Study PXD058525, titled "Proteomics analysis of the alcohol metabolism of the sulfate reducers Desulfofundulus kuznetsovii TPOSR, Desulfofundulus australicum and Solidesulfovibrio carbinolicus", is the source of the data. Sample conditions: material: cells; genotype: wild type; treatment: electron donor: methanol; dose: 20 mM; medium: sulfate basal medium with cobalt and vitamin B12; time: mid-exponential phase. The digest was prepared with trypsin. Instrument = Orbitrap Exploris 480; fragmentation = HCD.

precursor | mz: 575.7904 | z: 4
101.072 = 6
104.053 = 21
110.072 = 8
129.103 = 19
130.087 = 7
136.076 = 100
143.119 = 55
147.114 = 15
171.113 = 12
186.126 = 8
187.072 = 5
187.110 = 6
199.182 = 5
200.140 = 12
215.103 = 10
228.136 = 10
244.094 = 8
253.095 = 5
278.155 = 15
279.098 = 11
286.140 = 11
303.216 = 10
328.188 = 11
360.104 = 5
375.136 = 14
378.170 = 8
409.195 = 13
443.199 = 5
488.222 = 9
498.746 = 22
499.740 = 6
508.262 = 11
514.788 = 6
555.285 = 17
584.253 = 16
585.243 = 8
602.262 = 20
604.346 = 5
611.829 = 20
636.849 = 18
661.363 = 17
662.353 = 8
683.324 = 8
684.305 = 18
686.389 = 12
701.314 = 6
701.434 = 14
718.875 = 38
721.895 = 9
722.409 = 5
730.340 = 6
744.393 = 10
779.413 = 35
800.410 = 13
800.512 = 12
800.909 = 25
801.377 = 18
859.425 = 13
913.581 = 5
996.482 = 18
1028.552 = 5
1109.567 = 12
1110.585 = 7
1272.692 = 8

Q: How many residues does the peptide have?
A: 19 residues in total.

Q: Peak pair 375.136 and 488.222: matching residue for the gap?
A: Delta = 113.086; match: leucine or isoleucine (L/I) (residue mass 113.084).

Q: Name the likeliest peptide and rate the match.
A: QDMLNVYDVLLHDHVVMMK
Assignment confidence: firm, 99%
Also possible: none close

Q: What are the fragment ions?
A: 101.072 (a1), 104.053 (M immonium), 110.072 (H immonium), 129.103 (y1-H2O), 130.087 (y1-NH3), 136.076 (Y immonium), 147.114 (y1), 187.110 (int DV-CO), 200.140 (int LN-CO), 215.103 (int DV), 228.136 (int LN), 244.094 (b2), 253.095 (int HD), 278.155 (y2), 279.098 (int YD), 328.188 (int DVL), 375.136 (b3), 378.170 (int VYD), 409.195 (y3), 488.222 (b4), 498.746 (y8^2+), 508.262 (y4), 555.285 (y9^2+), 584.253 (b5-H2O), 585.243 (b5-NH3), 602.262 (b5), 611.829 (y10^2+), 661.363 (y11^2+), 683.324 (b6-H2O), 684.305 (b6-NH3), 718.875 (y12^2+), 744.393 (y6), 800.410 (y13^2+), 800.909 (y13^2+ M+1), 859.425 (y7), 996.482 (y8), 1109.567 (y9)